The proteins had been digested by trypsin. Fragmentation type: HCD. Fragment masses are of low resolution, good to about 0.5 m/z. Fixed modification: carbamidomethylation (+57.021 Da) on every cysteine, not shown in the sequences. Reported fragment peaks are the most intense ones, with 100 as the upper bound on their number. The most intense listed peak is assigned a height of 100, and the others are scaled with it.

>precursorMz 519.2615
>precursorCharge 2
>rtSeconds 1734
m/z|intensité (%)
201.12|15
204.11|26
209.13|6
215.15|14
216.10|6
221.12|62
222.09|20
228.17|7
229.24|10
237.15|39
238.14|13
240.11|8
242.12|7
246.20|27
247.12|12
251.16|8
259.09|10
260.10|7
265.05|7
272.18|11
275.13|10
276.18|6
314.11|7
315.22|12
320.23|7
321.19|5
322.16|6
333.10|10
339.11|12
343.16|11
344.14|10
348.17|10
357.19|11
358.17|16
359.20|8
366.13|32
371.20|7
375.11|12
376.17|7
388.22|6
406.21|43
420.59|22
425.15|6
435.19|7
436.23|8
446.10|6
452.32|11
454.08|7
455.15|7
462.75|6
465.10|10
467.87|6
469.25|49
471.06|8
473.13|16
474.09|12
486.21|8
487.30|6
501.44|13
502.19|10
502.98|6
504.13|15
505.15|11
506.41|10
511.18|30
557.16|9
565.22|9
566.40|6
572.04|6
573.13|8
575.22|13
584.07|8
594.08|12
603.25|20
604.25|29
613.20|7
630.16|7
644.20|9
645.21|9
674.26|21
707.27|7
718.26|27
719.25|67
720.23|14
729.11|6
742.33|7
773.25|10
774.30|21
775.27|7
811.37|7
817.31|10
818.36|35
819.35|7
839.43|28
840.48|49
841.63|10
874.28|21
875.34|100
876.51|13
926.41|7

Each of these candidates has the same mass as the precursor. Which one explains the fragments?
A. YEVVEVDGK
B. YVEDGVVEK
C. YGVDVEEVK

C, which is YGVDVEEVK. The matched b and y ions number 4 for A, 7 for B and 11 for C.

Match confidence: 99%
Fragment assignments: 246.20 -> y2+, 375.11 -> y3+, 504.13 -> y4+, 603.25 -> y5+, 718.26 -> y6+, 817.31 -> y7+, 874.28 -> y8+, 221.12 -> b2+, 320.23 -> b3+, 435.19 -> b4+, 228.17 -> y2-H2O+, 486.21 -> y4-H2O+, 645.21 -> b6-H2O+, 774.30 -> b7-H2O+, 511.18 -> precursor-NH3++, 775.27 -> b7-H2O+ M+1